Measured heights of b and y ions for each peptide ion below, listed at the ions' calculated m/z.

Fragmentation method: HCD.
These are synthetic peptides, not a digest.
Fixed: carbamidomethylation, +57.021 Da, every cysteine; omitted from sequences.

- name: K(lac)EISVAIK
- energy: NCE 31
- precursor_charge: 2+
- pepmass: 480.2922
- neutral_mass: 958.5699
ProductMz Abundance label
147.113   100       y1
260.197   28        y2
315.713   1         y6++
330.166   28        b2
331.234   39        y3
350.697   3         b6++
380.234   1         y7++
430.302   21        y4
443.250   1         b3
530.282   39        b4
629.350   22        b5
630.419   65        y6
700.388   26        b6
759.461   50        y7
813.472   4         b7
$$$$

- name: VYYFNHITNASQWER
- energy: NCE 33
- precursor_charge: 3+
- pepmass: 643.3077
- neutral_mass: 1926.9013
ProductMz Abundance label
175.119   17        y1
263.139   22        b2
304.162   4         y2
426.202   2         b3
490.241   13        y3
612.296   3         b10++
618.299   10        y4
621.305   16        y10++
678.326   11        y11++
687.314   1         b5
705.331   22        y5
751.860   7         y12++
776.369   18        y6
824.373   6         b6
833.392   26        y13++
890.411   28        y7
914.924   10        y14++
937.457   2         b7
991.459   100       y8
1038.504  1         b8
1104.543  46        y9
1152.547  1         b9
1223.584  2         b10
1241.602  15        y10
1355.645  8         y11
1502.714  2         y12
$$$$

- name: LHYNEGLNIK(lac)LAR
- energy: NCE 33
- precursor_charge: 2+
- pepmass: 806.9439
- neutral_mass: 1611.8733
ProductMz Abundance label
175.119   17        y1
246.156   3         y2
251.150   100       b2
359.240   6         y3
414.206   27        b7++
414.214   27        b3
471.227   2         b8++
528.257   4         b4
559.356   11        y4
657.299   4         b5
672.440   4         y5
714.321   1         b6
750.402   22        y12++
786.483   8         y6
899.567   5         y7
941.448   2         b8
956.589   34        y8
1054.532  2         b9
1085.631  16        y9
1199.674  54        y10
1254.648  1         b10
1362.738  96        y11
$$$$

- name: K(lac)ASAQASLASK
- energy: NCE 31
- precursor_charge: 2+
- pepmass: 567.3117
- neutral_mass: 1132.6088
ProductMz Abundance label
147.113   27        y1
234.145   17        y2
272.160   67        b2
305.182   14        y3
315.166   6         b6++
352.701   2         y7++
359.193   37        b3
415.224   5         b8++
418.266   8         y4
430.230   3         b4
467.254   6         y10++
494.259   2         b10++
505.298   13        y5
576.335   19        y6
629.325   4         b6
704.394   14        y7
716.357   8         b7
775.431   28        y8
862.463   100       y9
933.500   22        y10
$$$$

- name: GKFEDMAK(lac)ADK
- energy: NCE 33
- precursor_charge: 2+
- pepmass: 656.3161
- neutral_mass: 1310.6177
ProductMz Abundance label
147.113   11        y1
186.124   55        b2
262.140   13        y2
333.177   16        y3
333.192   15        b3
462.235   7         b4
490.224   2         y8++
490.231   2         b8++
533.293   23        y4
563.758   1         y9++
577.262   6         b5
604.330   20        y5
627.805   6         y10++
708.302   2         b6
735.371   28        y6
779.339   4         b7
850.398   42        y7
979.440   56        y8
979.455   56        b8
1050.492  2         b9
1126.509  100       y9
1165.519  4         b10
$$$$

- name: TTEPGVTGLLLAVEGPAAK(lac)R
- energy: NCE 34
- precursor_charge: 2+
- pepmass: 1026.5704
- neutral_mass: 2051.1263
ProductMz Abundance label
175.119   47        y1
203.103   7         b2
332.145   4         b3
375.235   10        y2
446.272   7         y3
585.288   6         b6
614.362   23        y5
671.383   90        y6
800.426   65        y7
856.441   6         b9
861.001   7         y17++
899.495   67        y8
969.525   5         b10
970.532   100       y9
1083.616  90        y10
1196.700  76        y11
1309.784  16        y12
1366.805  60        y13
1467.853  89        y14
1566.921  6         y15
1623.943  10        y16
1720.996  18        y17
$$$$

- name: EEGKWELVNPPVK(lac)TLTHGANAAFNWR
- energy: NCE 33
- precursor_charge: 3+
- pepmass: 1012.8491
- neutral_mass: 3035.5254
ProductMz Abundance label
175.119   17        y1
444.209   4         b4
622.310   4         y4
630.288   10        b5
759.331   6         b6
829.924   4         y14++
872.415   5         b7
878.427   5         y7
927.984   11        y16++
949.464   7         y8
971.483   6         b8
976.510   100       y17++
1006.485  31        y9
1033.532  16        y18++
1085.526  5         b9
1143.544  17        y10
1204.130  5         y21++
1244.592  17        y11
1279.632  4         b11
1357.676  10        y12
1458.724  14        y13
1854.961  6         y16
$$$$

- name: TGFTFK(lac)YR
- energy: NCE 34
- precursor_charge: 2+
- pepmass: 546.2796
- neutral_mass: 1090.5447
ProductMz Abundance label
159.076   18        b2
175.119   14        y1
306.145   10        b3
338.182   15        y2
343.187   3         y4++
393.711   2         y5++
407.193   2         b4
467.245   1         y6++
538.298   32        y3
685.367   69        y4
786.414   100       y5
917.440   1         b7
933.483   27        y6
990.504   21        y7
$$$$

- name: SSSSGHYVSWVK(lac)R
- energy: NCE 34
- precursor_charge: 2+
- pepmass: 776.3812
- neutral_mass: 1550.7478
ProductMz Abundance label
175.071   5         b2
175.119   27        y1
262.103   1         b3
375.235   11        y2
406.157   1         b5
474.303   11        y3
543.216   26        b6
573.806   17        y8++
602.317   5         y9++
645.833   7         y10++
660.383   15        y4
689.349   11        y11++
706.279   24        b7
732.865   7         y12++
747.415   69        y5
805.348   12        b8
846.483   74        y6
892.380   5         b9
1009.547  100       y7
1078.459  3         b10
1146.605  16        y8
1177.527  4         b11
1203.627  15        y9
1290.659  8         y10
1377.691  6         y11
$$$$

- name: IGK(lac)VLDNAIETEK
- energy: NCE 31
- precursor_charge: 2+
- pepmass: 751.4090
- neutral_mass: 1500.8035
ProductMz Abundance label
147.113   13        y1
171.113   6         b2
276.155   5         y2
371.229   100       b3
377.203   18        y3
402.709   1         y7++
470.297   14        b4
506.246   19        y4
516.764   1         y9++
583.381   2         b5
619.330   10        y5
666.356   6         y11++
690.367   6         y6
694.867   1         y12++
698.408   2         b6
804.410   16        y7
883.488   2         b8
919.437   32        y8
996.572   1         b9
1032.521  65        y9
1131.589  41        y10
1331.705  1         y11
1388.727  8         y12
$$$$

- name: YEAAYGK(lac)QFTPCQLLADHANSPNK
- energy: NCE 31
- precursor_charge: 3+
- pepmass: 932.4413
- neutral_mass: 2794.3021
ProductMz Abundance label
147.113   13        y1
261.156   7         y2
293.113   82        b2
358.208   29        y3
364.150   100       b3
428.198   2         b7++
435.187   37        b4
441.707   2         y8++
445.241   15        y4
477.225   6         y9++
533.767   4         y10++
559.283   12        y5
565.761   2         b9++
590.309   7         y11++
598.251   5         b5
630.321   20        y6
655.272   6         b6
664.812   1         b11++
767.379   32        y7
782.880   4         y14++
855.388   11        b7
882.406   45        y8
953.444   57        y9
983.447   7         b8
1066.528  25        y10
1099.537  5         y19++
1119.020  7         b19++
1130.515  7         b9
1179.612  10        y11
1231.563  4         b10
1307.670  4         y12
1328.616  2         b11
$$$$